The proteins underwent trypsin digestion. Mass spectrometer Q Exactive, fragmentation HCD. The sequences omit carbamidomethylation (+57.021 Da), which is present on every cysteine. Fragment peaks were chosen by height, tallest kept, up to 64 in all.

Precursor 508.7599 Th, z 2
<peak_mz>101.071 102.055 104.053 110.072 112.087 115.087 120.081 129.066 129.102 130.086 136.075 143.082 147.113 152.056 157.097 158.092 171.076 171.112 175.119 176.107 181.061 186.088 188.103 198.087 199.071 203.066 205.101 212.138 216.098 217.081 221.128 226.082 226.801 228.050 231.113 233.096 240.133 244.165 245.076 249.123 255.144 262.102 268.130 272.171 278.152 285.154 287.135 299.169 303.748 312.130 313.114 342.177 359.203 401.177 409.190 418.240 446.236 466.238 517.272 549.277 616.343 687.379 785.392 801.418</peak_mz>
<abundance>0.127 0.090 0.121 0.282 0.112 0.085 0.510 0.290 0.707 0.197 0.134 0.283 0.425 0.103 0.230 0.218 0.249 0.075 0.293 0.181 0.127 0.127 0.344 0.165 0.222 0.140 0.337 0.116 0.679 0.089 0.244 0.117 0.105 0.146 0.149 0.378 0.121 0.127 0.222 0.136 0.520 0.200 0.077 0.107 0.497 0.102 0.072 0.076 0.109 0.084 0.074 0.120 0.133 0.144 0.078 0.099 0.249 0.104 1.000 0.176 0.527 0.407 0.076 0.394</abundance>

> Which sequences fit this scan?
NTNAVASSPR
Certainty: firm, 99%

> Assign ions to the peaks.
mz,ion
175.119,y_1+
272.171,y_2+
359.203,y_3+
446.236,y_4+
517.272,y_5+
616.343,y_6+
687.379,y_7+
801.418,y_8+
216.098,b_2+
401.177,b_4+
158.092,y_1-NH3+
255.144,y_2-NH3+
342.177,y_3-NH3+
198.087,b_2-H2O+
199.071,b_2-NH3+
312.130,b_3-H2O+
313.114,b_3-NH3+
188.103,a_2+
285.154,int(NAV)
287.135,int(TNA)
112.087,imm R-NH3

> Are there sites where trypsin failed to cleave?
No missed sites.

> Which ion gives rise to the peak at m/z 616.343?
At m/z 616.343 the ion is y_6+, which denotes the last 6 residues (VASSPR), charge 1+.

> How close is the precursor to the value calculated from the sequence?
Theoretical m/z 508.7596; mass error +0.6 ppm.

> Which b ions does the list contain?
b2 and b4.